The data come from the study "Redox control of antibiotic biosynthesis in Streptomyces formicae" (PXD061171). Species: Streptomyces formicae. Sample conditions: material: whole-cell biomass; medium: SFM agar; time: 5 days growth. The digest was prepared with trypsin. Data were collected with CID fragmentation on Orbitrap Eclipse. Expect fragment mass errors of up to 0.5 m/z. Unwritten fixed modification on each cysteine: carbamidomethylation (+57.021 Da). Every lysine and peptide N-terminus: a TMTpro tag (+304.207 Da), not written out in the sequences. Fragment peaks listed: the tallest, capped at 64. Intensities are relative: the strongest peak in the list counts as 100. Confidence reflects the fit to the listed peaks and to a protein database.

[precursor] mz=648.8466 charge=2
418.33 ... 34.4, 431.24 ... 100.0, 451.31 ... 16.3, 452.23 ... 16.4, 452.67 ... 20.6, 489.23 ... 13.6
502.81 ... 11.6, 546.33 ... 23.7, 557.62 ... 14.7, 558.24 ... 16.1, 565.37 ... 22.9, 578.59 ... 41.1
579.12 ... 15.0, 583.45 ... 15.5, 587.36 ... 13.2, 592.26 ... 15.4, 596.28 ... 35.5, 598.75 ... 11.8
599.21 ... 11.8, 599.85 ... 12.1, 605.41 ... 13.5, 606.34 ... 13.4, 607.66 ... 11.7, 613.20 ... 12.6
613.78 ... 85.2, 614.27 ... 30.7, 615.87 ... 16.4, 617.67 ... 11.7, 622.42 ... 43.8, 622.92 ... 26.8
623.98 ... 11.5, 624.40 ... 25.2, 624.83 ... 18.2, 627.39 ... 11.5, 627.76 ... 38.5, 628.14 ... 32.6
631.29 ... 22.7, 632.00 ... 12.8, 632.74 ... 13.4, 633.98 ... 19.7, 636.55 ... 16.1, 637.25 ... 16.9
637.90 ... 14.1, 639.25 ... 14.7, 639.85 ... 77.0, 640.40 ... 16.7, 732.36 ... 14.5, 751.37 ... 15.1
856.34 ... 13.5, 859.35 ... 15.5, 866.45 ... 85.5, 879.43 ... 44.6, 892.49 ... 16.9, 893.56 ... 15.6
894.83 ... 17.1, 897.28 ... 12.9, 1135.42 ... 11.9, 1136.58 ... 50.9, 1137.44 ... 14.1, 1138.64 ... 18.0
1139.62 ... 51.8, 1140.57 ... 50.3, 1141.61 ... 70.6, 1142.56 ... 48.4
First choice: LFGEDANAR
Probability correct: 98%
Formula: C50[13C]7H90N14[15N]2O18
Share of listed intensity explained: 28%
Cleavages seen: 5 of 8
Order taken from the database: A6-R9
Matched peaks: 431.24 y4; 546.33 y5; 732.36 y7; 879.43 y8; 418.33 b1; 565.37 b2; 622.42 b3; 751.37 b4; 866.45 b5; 639.85 prec-H2O++